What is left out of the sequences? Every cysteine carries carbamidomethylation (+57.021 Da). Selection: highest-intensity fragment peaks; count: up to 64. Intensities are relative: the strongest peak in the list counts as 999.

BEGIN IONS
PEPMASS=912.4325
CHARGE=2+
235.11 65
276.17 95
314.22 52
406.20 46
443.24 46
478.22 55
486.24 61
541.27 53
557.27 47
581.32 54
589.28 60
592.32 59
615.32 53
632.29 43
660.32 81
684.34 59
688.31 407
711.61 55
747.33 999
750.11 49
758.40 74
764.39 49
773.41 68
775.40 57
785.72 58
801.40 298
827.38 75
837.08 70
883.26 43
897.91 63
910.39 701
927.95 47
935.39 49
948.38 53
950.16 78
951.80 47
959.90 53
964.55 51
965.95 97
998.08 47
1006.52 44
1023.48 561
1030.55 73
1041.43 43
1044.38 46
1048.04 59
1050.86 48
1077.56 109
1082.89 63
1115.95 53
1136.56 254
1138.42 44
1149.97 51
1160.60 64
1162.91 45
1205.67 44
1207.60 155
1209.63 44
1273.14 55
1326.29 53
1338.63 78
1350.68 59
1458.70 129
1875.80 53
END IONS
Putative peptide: none found
Measured neutral mass: 1822.850 Da

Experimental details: Sample: Homo sapiens. The protein sample was treated with trypsin for digestion. The experiment used timsTOF Pro as its mass spectrometer. Charge deconvolution was applied to those fragments whose charge was readable.